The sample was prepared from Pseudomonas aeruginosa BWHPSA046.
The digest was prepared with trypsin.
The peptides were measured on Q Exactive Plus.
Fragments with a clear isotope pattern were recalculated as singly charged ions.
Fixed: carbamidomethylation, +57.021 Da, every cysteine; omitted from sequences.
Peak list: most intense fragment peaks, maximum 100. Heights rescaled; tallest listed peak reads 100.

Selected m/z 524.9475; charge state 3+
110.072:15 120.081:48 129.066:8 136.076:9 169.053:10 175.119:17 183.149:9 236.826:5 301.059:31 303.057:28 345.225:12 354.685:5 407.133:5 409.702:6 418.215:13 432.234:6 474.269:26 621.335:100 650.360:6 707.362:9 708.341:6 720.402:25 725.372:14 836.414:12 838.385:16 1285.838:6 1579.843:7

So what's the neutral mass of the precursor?
Taking the proton mass 1.00728 off the m/z and then multiplying by 3 gives 1571.821 Da.

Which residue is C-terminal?
That is arginine (R).

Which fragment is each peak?
175.119 -> y1, 345.225 -> y3, 474.269 -> y4, 621.335 -> y5, 720.402 -> y6, 725.372 -> b6, 432.234 -> b4-H2O, 707.362 -> b6-H2O, 708.341 -> b6-NH3, 418.215 -> b7-H2O++, 110.072 -> immonium H, 120.081 -> immonium F

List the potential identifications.
QALHFQQVFEVAR (prob. 0.99)